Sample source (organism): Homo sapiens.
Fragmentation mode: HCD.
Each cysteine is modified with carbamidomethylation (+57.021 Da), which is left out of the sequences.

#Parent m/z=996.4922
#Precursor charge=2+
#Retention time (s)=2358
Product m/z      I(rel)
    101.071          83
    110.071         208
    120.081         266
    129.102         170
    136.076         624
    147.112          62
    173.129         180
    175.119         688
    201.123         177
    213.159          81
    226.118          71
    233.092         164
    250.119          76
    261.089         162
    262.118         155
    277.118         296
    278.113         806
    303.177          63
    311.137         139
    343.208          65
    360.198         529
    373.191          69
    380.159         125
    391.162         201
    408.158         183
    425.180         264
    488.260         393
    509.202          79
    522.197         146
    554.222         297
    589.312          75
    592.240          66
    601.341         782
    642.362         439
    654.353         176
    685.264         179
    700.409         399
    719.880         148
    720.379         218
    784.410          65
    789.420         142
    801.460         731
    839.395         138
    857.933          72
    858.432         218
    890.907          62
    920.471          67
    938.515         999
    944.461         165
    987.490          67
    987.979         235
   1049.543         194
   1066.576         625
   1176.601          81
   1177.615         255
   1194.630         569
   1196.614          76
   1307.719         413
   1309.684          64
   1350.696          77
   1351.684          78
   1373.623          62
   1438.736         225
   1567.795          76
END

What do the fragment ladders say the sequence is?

The neutral mass of the precursor (m/z 996.4922, 2+) is 1990.970 Da.

In the y series, reading runs from the C-terminus and begins at water plus a proton (19.018):
y1 175.119: +156.101 = R
y2 303.177: +128.058 = Q
y3 360.198: +57.021 = G
y4 488.260: +128.062 = Q
y5 601.341: +113.081 = L/I
y6 700.409: +99.068 = V
y7 801.460: +101.051 = T
y8 938.515: +137.055 = H
y9 1066.576: +128.061 = Q
y10 1194.630: +128.054 = Q
y11 1307.719: +113.089 = L/I
y13 1567.795: +260.076 = a gap, perhaps E + M
Subtracting the last y ion from MH+: 424.18 = an unassigned stretch

Start at 1.007 (a proton) and follow the b series from the N-terminus:
b2 278.113: +277.106 = a gap, perhaps N + Y
b3 425.180: +147.067 = F
b4 554.222: +129.042 = E
b5 685.264: +131.042 = M

What the steps support is (277.106 Da)FEMLQQHTVLQGQR; they leave the rest open. Leu and Ile weigh the same, so both are written L.

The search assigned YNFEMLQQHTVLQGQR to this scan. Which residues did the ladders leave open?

- YN: calculated 277.106, observed 277.106
Calculated mass 1990.968 Da; observed 1990.970 Da.

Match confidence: 0.99
Assigned peaks:
mz,ion
938.515,y8
278.113,b2
601.341,y5
801.460,y7
175.119,y1
1066.576,y9
136.076,immonium Y
1194.630,y10
360.198,y3
1307.719,y11
700.409,y6
488.260,y4
554.222,b4
277.118,int. FE
120.081,immonium F
425.180,b3
1177.615,y10-NH3
987.979,precursor-NH3++
720.379,y12++ 13C
110.071,immonium H
391.162,int. NFE
1049.543,y9-NH3
408.158,b3-NH3
173.129,int. TV-CO
685.264,b5
201.123,int. TV
654.353,y11++
261.089,b2-NH3
262.118,int. NF
719.880,y12++
522.197,int. NFEM
101.071,immonium Q
213.159,int. VL
250.119,a2
1567.795,y13
589.312,y10-NH3++
857.933,y14++
373.191,int. MLQ
987.490,precursor-H2O++
784.410,y13++
303.177,y2
1373.623,b11-H2O